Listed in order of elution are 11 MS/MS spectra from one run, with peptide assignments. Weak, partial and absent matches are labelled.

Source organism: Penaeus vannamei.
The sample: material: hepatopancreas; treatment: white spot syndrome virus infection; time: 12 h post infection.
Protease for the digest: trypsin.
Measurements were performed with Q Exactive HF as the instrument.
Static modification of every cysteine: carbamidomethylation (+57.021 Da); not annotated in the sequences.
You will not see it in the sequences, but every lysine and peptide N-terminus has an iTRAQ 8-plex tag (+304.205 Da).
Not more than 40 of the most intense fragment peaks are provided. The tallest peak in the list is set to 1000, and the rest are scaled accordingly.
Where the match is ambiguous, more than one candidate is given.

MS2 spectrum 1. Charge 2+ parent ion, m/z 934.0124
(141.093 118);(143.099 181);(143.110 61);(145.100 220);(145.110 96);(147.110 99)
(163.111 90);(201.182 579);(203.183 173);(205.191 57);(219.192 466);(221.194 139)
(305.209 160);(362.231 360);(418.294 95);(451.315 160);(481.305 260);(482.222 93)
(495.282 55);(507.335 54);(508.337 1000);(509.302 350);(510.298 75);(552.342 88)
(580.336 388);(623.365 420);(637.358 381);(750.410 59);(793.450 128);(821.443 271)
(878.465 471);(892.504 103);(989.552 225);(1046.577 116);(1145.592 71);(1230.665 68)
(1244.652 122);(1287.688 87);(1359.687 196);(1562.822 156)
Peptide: GFAGP(ox)AGPP(ox)GVDGK [75%]
Peak labels: b1 362.231, y1 451.315, a2 481.305, internal PP(ox)GVD 482.222, y7(2+) 495.282, y2 508.337, b2 509.302, a3 552.342, b3 580.336, y3 623.365, b4 637.358, b5 750.410, a6 793.450, b6 821.443, b7 878.465, y6 892.504, y7 989.552, y8 1046.577, b10 1145.592, y10 1230.665, b11 1244.652, y11 1287.688, b12 1359.687

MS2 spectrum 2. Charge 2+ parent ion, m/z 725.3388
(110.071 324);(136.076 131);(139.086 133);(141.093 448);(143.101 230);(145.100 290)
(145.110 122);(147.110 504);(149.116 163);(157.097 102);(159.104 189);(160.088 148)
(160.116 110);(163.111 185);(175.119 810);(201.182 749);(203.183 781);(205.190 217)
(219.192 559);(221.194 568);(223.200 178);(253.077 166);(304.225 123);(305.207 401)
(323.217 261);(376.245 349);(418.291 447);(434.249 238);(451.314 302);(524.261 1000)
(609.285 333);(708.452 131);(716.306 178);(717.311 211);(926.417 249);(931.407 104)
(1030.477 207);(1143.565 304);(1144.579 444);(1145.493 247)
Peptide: ACTSSN(deam)WYR [30%]
Peak labels: imm(Y) 136.076, y1 175.119, b1 376.245, y3 524.261, b6 926.417

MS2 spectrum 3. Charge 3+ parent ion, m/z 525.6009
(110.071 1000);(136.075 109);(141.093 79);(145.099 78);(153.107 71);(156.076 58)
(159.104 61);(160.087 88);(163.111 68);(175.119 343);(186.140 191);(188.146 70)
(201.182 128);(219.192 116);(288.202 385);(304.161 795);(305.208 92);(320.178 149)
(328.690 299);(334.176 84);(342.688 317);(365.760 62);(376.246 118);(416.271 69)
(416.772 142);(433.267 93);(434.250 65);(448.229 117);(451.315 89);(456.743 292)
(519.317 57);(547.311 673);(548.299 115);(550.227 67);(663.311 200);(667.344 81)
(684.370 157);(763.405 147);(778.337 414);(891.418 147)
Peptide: AGNHIDIMN(deam)ER [99%]
Modifications: deamidation on N9
Chemical formula: C58[13C]7H107N20[15N]O22S
Error: -1.1 ppm
Peak labels: imm(H) 110.071, y1 175.119, y2 304.161, b4-NH3(2+) 334.176, b4(2+) 342.688, b1 376.246, b2 433.267, b6-NH3(2+) 448.229, b6(2+) 456.743, a3 519.317, b3 547.311, y4 550.227, y5 663.311, b4-NH3 667.344, b4 684.370, y6 778.337, y7 891.418

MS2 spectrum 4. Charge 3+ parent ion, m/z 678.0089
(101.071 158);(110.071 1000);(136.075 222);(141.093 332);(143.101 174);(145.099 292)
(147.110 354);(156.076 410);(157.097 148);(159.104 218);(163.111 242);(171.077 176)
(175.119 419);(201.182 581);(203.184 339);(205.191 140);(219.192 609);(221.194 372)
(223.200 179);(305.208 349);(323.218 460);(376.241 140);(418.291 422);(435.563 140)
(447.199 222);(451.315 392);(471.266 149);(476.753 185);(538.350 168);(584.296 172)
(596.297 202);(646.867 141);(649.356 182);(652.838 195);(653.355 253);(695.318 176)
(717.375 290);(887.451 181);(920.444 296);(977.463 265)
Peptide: GP(ox)AGNP(ox)GPAGPQGFQGMR [35%]
Peak labels: imm(Q) 101.071, y1 175.119, y6 695.318, b5 717.375, b7 887.451, y8 920.444, y9 977.463

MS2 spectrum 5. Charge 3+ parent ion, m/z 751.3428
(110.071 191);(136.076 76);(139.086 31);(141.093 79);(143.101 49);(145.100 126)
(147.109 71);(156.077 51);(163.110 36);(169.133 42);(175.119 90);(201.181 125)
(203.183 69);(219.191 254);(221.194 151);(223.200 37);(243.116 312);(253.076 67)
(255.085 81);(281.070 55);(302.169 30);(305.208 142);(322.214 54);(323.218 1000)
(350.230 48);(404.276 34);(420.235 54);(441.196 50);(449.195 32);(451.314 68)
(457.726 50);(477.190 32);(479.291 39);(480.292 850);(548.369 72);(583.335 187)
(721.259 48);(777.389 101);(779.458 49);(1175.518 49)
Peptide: DLEDHYGQEWTFHDR [65%]
Peak labels: imm(H) 110.071, imm(Y) 136.076, y1 175.119, b1 420.235, b5(2+) 457.726, b4 777.389, y9 1175.518

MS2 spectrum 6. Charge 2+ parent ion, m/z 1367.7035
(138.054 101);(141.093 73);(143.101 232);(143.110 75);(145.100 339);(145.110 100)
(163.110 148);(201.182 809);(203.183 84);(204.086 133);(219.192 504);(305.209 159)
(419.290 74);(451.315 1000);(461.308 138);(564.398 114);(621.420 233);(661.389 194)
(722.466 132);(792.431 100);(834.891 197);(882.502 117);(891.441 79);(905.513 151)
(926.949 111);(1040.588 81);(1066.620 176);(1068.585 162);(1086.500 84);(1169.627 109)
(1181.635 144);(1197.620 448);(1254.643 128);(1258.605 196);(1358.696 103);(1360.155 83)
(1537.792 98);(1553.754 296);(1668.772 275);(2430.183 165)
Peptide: RAEMLYEGPSDDLACTGIK [99%]
Modifications: only the fixed ones
Chemical formula: C103[13C]14H192N30[15N]2O38S2
Error: -0.1 ppm
Peak labels: tag ion 305.209, y1 451.315, b1 461.308, y2 564.398, y3 621.420, b3 661.389, y4 722.466, b4 792.431, b12(2+) 834.891, y5 882.502, b13(2+) 891.441, b5 905.513, b14(2+) 926.949, a6 1040.588, y7 1066.620, b6 1068.585, a7 1169.627, y8 1181.635, b7 1197.620, b8 1254.643, precursor-H2O(2+) 1358.696, y12 1537.792, b11 1553.754, b12 1668.772

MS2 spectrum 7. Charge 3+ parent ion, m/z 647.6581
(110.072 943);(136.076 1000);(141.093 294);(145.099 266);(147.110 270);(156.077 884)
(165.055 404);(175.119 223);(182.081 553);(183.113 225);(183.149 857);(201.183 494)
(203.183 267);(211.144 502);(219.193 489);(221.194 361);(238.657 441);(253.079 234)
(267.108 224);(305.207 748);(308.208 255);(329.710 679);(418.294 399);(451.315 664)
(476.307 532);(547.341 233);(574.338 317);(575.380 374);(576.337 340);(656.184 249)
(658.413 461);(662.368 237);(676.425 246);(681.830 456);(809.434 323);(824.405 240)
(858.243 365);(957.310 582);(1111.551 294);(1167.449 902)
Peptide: ATGDGYLEHNLGNIY [50%]
Peak labels: imm(H) 110.072, imm(Y) 136.076, y1 182.081, b10(2+) 681.830, b8 1111.551

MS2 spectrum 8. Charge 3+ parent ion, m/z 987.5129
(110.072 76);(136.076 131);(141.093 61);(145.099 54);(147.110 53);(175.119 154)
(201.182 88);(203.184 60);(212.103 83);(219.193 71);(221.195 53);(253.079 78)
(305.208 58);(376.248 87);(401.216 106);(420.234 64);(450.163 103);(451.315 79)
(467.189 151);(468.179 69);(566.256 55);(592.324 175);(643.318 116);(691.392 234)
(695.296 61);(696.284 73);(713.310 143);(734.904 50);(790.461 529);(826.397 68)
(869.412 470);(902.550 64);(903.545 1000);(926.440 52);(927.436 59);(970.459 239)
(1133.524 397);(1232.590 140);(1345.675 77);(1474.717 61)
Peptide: ATDVVIPNN(deam)GTVELVYTPEGGQPER [45%]; alternatively ATDVVIPNNGTVELVYTPEGGQPER at M+1 [40%]; alternatively ATDVVIPN(deam)NGTVELVYTPEGGQPER [5%]
A deamidated peptide is hard to tell from a heavier isotope of the unmodified one.
Peak labels (first sequence): imm(Y) 136.076, y1 175.119, internal PN 212.103, b1 376.248, y3 401.216, internal PEGGQP 566.256, b3 592.324, y6 643.318, b4 691.392, b5 790.461, y8 869.412, b6 903.545, y9 970.459, y10 1133.524, y11 1232.590, y12 1345.675, y13 1474.717

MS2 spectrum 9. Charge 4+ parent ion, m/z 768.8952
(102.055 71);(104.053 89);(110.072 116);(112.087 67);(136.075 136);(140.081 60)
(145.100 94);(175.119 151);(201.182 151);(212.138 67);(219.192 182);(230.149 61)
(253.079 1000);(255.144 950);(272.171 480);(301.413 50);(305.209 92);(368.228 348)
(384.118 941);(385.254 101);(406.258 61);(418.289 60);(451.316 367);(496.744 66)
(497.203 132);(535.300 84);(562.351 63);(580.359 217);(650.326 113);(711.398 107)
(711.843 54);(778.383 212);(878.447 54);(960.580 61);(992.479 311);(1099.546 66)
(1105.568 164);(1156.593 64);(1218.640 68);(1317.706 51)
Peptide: TEN(deam)QVDLLVVYAHEGGTTEMEK [98%]
Modifications: deamidation on N3
Chemical formula: C119[13C]14H214N32[15N]2O46S
Error: -2.1 ppm
Peak labels: imm(E) 102.055, imm(M) 104.053, imm(H) 110.072, imm(Y) 136.075, tag ion 305.209, b1 406.258, y1 451.316, b2 535.300, y2-H2O 562.351, y2 580.359, b3 650.326, y3 711.398, y10(2+) 711.843, b4 778.383, b6 992.479, y7 1099.546, b7 1105.568, b8 1218.640, b9 1317.706

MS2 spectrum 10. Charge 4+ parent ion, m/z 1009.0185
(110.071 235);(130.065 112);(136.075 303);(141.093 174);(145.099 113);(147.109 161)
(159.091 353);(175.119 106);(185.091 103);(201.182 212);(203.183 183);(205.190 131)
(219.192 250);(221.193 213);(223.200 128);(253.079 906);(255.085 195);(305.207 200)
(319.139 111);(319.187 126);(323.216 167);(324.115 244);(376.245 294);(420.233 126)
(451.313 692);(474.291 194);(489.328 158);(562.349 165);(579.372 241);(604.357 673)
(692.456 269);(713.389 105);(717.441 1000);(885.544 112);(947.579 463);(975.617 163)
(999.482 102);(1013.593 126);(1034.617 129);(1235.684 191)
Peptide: AIDIPAQGHAASGDCIVSGW(ox)GALTEGGSSPSALQK [25%]; alternatively AIDIPAQGH(ox)AASGDCIVSGWGALTEGGSSPSALQK [10%]
Too few site-determining ions to place the modification firmly.
Peak labels (first sequence): imm(H) 110.071, imm(W) 159.091, internal SP 185.091, b1 376.245, y1 451.313, y6(2+) 474.291, b2 489.328, y2-NH3 562.349, y2 579.372, b3 604.357, y3 692.456, b4 717.441, b6 885.544, y6 947.579, b7 1013.593, y7 1034.617, y10 1235.684

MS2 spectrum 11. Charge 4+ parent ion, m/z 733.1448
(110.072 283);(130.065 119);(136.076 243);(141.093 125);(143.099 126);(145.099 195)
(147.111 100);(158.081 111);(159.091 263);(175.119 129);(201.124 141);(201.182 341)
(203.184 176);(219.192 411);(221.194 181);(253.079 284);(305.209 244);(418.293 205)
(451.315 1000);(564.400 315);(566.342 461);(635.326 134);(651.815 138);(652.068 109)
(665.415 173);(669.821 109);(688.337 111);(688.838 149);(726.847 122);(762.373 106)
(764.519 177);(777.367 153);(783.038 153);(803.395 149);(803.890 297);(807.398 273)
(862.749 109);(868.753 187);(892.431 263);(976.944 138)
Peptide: IIQHEDYN(deam)GFTISNDISLLK [70%]
Peak labels: imm(H) 110.072, imm(Y) 136.076, tag ion 305.209, b1 418.293, y1 451.315, y2 564.400, b9(2+) 688.337, b9(2+)+i 688.838, y4 764.519, b11-H2O(2+) 803.395, b11-NH3(2+) 803.890